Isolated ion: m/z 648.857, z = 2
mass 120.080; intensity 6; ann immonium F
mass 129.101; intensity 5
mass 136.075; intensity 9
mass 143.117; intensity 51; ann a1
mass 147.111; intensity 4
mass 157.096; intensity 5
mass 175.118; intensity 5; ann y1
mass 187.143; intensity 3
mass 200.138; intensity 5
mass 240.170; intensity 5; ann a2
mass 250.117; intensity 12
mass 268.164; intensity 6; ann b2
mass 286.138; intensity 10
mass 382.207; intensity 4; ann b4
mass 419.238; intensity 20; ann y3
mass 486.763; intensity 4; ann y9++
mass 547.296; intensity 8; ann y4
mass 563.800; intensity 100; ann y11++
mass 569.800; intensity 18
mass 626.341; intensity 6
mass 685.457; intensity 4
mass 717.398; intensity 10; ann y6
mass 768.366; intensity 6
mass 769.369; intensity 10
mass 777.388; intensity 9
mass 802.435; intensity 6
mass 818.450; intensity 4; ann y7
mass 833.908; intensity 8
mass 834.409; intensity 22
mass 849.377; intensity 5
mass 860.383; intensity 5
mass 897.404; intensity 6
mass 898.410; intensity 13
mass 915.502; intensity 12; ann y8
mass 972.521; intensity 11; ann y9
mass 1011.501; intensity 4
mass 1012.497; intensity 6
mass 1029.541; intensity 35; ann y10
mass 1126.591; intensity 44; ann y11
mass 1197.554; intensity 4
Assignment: (+57.02)-LPGGPTGLQPFR
P(correct): 0.80
Precursor neutral mass: 1295.699 Da

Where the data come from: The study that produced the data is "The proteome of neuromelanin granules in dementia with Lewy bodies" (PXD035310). The sample was prepared from Homo sapiens. Enzymatic digestion was performed using trypsin. MS2 spectra: HCD, acquired on Orbitrap Fusion Lumos.